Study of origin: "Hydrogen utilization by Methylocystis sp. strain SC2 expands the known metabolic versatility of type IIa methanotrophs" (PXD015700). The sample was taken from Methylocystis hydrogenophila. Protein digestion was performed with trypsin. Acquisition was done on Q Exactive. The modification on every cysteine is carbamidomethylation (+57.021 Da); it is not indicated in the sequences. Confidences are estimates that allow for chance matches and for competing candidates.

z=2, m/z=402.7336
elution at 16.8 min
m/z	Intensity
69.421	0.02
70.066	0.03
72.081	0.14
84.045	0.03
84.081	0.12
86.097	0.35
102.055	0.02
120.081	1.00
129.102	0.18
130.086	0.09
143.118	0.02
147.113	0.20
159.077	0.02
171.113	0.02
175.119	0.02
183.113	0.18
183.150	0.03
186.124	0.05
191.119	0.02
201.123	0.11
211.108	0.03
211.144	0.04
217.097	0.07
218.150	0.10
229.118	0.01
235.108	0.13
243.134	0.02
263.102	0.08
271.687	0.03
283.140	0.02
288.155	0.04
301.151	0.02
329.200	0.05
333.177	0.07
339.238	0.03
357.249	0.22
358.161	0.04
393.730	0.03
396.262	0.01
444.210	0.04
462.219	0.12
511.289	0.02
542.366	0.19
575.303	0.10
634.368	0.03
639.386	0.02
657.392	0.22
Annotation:
147.113,y1
357.249,y3
542.366,y5
271.687,y5²⁺
657.392,y6
329.200,y6²⁺
263.102,b2
129.102,y1-H2O
130.086,y1-NH3
339.238,y3-H2O
639.386,y6-H2O
235.108,a2
393.730,p-H2O²⁺
183.150,internal PI-CO
186.124,internal GK
211.144,internal PI
301.151,internal DGK
396.262,internal GKPI
70.066,P immonium
84.081,K-NH3 immonium
86.097,L/I immonium
120.081,F immonium
Peptide matches:
1) FDGKPIK | 90%
Formula: C38H61N9O10
Calculated mass: 803.4541 Da
Error: -1.9 ppm
Share of listed intensity explained: 71%
Measured neutral mass: 803.453 Da
Order not fixed by the main ion series: G3-K4, P5-I6